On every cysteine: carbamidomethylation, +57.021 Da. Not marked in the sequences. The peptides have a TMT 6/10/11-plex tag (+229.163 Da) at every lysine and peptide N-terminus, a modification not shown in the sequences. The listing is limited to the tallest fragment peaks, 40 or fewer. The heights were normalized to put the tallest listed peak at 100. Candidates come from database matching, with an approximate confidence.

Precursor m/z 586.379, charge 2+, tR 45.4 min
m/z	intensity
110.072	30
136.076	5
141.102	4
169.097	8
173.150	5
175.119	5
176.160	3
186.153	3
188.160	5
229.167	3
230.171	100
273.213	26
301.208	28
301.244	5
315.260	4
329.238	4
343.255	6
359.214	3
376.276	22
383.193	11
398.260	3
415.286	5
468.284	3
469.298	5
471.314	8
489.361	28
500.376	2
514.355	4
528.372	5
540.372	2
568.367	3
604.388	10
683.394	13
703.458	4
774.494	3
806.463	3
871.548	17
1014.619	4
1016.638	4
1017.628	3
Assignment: APAVDIK, confident
PTMs: only the fixed ones
Formula: C48[13C]8H96N10[15N]2O14
Matched intensity: 67%
Backbone bonds with an ion: 6 of 6
Observed mass: 1170.743 Da
Stretches of unproven order: none
Matched peaks:
110.072	30	unassigned
136.076	5	unassigned
141.102	4	unassigned
169.097	8	unassigned
173.150	5	unassigned
175.119	5	unassigned
176.160	3	unassigned
186.153	3	unassigned
188.160	5	unassigned
229.167	3	unassigned
230.171	100	tag ion
273.213	26	a(1)
301.208	28	b(1)
301.244	5	unassigned
315.260	4	unassigned
329.238	4	unassigned
343.255	6	unassigned
359.214	3	unassigned
376.276	22	y(1)
383.193	11	internal PAVD
398.260	3	b(2)
415.286	5	unassigned
468.284	3	unassigned
469.298	5	b(3)
471.314	8	unassigned
489.361	28	y(2)
500.376	2	unassigned
514.355	4	unassigned
528.372	5	unassigned
540.372	2	a(4)
568.367	3	b(4)
604.388	10	y(3)
683.394	13	b(5)
703.458	4	y(4)
774.494	3	y(5)
806.463	3	unassigned
871.548	17	y(6)
1014.619	4	unassigned
1016.638	4	unassigned
1017.628	3	unassigned

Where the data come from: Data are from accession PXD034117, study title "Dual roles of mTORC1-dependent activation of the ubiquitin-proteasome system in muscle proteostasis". This one is from Mus musculus. Sample details: material: skeletal muscle. Digest: trypsin. The instrument used was Q Exactive HF.